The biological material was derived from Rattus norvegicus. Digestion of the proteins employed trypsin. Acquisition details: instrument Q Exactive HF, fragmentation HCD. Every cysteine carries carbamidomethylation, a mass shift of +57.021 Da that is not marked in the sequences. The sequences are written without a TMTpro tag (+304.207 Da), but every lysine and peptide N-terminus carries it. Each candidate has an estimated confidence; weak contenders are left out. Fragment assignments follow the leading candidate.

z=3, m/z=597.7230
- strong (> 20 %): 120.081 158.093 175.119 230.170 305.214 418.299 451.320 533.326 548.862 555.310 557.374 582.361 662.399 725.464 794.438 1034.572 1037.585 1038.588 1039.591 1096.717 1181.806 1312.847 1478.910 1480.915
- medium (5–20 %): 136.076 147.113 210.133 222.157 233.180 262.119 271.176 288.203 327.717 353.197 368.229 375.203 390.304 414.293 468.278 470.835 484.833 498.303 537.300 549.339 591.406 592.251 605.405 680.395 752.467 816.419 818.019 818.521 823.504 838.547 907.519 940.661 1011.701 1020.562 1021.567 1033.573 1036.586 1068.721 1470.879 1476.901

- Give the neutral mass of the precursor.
  Mass (neutral) 1790.147 Da, computed as (m/z − 1.00728) × 3.

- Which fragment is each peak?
  451.320 (y1+); 582.361 (y2+); 752.467 (y4+); 823.504 (y5+); 418.299 (b1+); 484.833 (b6++); 1096.717 (b8+); 548.862 (b8++); 605.405 (b9++); 557.374 (b2-NH3+); 327.717 (b3-NH3++); 725.464 (b4-NH3+); 838.547 (b5-NH3+); 390.304 (a1+); 1068.721 (a8+); 305.214 (intact tag)

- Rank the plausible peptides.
  LRPALLAGIMK
Estimated confidence: secure, 99%
Probably co-isolated: LDFNLIR [z=2] - 175.119 (y1+); 288.203 (y2+); 533.326 (b2+); 662.399 (y5+); 680.395 (b3+); 794.438 (b4+); 907.519 (b5+)